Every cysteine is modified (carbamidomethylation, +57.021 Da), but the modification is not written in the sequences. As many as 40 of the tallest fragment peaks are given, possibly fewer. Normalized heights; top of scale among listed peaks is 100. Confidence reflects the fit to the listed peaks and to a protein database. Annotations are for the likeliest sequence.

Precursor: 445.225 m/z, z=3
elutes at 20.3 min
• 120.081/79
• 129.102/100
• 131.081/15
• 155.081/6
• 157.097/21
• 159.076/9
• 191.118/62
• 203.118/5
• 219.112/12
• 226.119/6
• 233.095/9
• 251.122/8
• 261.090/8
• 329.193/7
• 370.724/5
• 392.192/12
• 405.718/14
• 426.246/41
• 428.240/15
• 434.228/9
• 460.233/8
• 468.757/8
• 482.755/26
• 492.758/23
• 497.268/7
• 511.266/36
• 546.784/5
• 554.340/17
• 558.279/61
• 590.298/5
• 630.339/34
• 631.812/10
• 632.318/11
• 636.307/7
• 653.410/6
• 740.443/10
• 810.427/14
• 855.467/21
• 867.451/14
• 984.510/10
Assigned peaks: 329.193: y3; 426.246: y4; 554.340: y5; 653.410: y6; 740.443: y7; 370.724: y7++; 855.467: y8; 428.240: y8++; 984.510: y9; 492.758: y9++; 558.279: y10++; 631.812: y11++; 219.112: b2; 191.118: a2; 155.081: int(PG); 233.095: int(ME-CO); 261.090: int(ME); 120.081: immonium F; 632.318: y11++ isotope
Ranked matches:
- AFMEDSVKPGPR | 0.99
Modifications: none | Calculated mass: 1332.6496 Da | Intensity explained: 53% | Backbone bonds with an ion: 9 of 11 | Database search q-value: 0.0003 | Protein's organism: Rattus norvegicus | Neutral mass: 1332.653 Da | Residues the ladder does not order: G10-R12

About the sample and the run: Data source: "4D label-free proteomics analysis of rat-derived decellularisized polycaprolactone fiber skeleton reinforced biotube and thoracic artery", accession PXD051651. Taxonomy: Rattus norvegicus. Sample conditions: material: decellularized polycaprolactone fiber reinforced biotube. Proteins were subjected to digestion with trypsin. The spectra come from Orbitrap Fusion, and fragmentation was by HCD.